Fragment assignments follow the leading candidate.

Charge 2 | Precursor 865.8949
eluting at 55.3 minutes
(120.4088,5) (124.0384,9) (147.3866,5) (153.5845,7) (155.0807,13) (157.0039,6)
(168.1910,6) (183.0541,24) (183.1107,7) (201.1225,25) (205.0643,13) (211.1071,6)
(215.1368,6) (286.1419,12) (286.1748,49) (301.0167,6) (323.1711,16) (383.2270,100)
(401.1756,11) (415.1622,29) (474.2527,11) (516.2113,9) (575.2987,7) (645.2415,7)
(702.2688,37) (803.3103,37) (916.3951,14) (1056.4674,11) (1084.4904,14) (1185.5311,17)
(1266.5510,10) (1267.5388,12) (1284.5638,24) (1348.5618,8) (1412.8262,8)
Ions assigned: 286.1748 y3 +PGL; 383.2270 y4 +P; 1084.4904 y10; 1185.5311 y11 +T; 286.1419 b3 +EVG; 1348.5618 b12; 211.1071 b2-H2O; 415.1622 b4-H2O; 1284.5638 b12-CH4SO; 201.1225 a2; 155.0807 internal PG; 205.0643 internal GM[Oxidation]; 215.1368 internal LT; 401.1756 internal EDR
Peptide: EVGM[Oxidation]LTGEDREDPPGL
Est. probability: 90%
Calculated monoisotopic mass: 1729.7829 Da | Precursor mass error: -4.4 ppm | Intensity explained: 56% | Residues the ladder does not order: E1-G3, M4-L5, G7-D12, P14-L16

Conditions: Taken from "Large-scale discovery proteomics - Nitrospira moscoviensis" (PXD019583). Taxon: Nitrospira moscoviensis. Sample conditions: run type: fraction series; strain: M-1; genome: NZ_CP011801.1; material: cells; medium: NOB mineral salts medium with nitrite; setting: membrane bioreactor, steady state; extract: soluble protein fraction, high pH reversed-phase fractionated; fraction: high pH fraction 2. Proteins were proteolysed with trypsin. Spectra were acquired on Q Exactive.